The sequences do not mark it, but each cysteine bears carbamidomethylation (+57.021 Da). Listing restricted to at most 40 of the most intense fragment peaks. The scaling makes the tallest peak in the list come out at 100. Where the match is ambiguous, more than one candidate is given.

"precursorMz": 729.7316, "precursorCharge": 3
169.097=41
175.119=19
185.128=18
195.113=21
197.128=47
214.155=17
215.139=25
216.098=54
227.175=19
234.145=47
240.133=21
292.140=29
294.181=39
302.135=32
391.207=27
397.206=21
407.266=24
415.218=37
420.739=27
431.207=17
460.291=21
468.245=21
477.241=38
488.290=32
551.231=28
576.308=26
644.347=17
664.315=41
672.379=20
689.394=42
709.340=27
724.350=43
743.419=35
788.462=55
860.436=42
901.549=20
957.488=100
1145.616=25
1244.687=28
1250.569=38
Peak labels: y2 at 234.145 | y5 at 551.231 | y6 at 664.315 | y8 at 860.436 | y9 at 957.488 | b2 at 169.097 | b3 at 240.133 | b7 at 644.347 | b8 at 743.419 | b9++ at 420.739 | int PGH at 292.140 | int VPP at 294.181 | int PGHV at 391.207 | int PPVL at 407.266 | int VLSD at 415.218 | int PPPPV at 488.290
ID: APALPGHVPPPPVPPVLSDDSK
How sure: 0.90
Calculated monoisotopic mass: 2186.1736 Da
Precursor error: -0.3 ppm
Matched intensity: 46%
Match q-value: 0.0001
From protein: Verprolin (VRP1, P37370)
Residues whose order the peaks leave open: A1-P2, L4-H7, P10-V13, P15-V16, S18-D20, S21-K22

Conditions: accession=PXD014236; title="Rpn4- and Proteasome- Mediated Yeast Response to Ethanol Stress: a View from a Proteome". The sample was sourced from Saccharomyces cerevisiae. Baker's yeast strains (wild type, RPN4 deletion, and reduced-proteasome PRE1 promoter mutant) were exposed briefly to ethanol. The proteomes were compared to see how the ubiquitin-proteasome system and Rpn4 shape the ethanol stress response. Sample conditions: medium: YPD. Enzyme used for proteolysis: trypsin. The spectra were recorded on Q Exactive HF.